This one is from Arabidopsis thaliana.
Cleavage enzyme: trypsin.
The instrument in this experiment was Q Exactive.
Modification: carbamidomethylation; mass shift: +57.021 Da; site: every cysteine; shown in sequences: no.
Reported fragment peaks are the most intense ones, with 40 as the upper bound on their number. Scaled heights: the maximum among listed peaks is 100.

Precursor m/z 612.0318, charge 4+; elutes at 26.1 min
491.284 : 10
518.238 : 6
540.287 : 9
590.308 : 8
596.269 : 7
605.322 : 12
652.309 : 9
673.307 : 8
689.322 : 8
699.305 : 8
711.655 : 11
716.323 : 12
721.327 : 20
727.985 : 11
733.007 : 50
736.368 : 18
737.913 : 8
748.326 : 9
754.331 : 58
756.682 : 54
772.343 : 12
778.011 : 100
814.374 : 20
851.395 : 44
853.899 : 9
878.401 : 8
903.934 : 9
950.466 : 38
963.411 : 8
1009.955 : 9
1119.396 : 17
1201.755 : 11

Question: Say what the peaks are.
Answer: y5 491.28, y6 605.32, y7 736.37, y8 851.40, y9 950.47, y15^2 814.37, y18^3 673.31, y19^3 716.32, y20^3 754.33, y21^3 778.01, b13^2 748.33

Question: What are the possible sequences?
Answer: IANEM[Oxidation]DKGM[Oxidation]ETDKVDMNSISGK (confident)

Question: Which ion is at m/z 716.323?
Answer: The peak at m/z 716.323 comes from y19^3, that is, the last 19 residues (EMDKGMETDKVDMNSISGK), charge 3+.

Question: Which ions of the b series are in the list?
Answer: b13.